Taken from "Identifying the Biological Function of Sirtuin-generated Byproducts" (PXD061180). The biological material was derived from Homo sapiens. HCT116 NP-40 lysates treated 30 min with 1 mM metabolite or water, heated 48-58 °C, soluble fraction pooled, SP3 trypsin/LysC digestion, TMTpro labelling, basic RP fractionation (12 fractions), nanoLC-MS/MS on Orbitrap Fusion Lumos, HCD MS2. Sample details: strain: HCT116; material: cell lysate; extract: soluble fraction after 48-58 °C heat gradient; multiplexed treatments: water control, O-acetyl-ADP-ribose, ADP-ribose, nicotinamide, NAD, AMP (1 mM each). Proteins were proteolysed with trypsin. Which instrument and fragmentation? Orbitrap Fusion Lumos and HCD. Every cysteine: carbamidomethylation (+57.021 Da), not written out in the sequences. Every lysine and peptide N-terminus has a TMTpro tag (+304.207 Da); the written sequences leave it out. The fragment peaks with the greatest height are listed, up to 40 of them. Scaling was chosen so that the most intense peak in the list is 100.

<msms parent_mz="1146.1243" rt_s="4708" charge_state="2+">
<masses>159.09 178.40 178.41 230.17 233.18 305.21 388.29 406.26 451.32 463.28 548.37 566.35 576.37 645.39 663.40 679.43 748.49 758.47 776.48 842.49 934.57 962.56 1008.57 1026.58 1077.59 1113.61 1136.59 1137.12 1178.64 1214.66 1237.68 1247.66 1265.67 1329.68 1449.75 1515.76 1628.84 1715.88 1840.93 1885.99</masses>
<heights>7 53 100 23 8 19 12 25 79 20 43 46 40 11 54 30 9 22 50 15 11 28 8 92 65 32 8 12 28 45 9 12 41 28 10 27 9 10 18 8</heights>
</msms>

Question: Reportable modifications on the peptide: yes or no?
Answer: None.

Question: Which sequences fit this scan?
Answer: TGLSLWDTSPSYIDK (0.99)

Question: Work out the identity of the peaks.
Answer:
159.09 immonium W
305.21 whole tag
406.26 b1
451.32 y1
463.28 b2
548.37 a3
566.35 y2
576.37 b3
645.39 b4-H2O
663.40 b4
679.43 y3
748.49 a5
758.47 b5-H2O
776.48 b5
842.49 y4
934.57 a6
962.56 b6
1008.57 y6-H2O
1026.58 y6
1077.59 b7
1113.61 y7
1137.12 p-H2O++
1178.64 b8
1214.66 y8
1237.68 a9
1247.66 b9-H2O
1265.67 b9
1329.68 y9
1449.75 b11
1515.76 y10
1628.84 y11
1715.88 y12
1840.93 b14
1885.99 y14

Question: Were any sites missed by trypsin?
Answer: No site was missed.

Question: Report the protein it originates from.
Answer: Serine/threonine-protein kinase Chk1 (CHEK1, O14757), residues 323 to 337.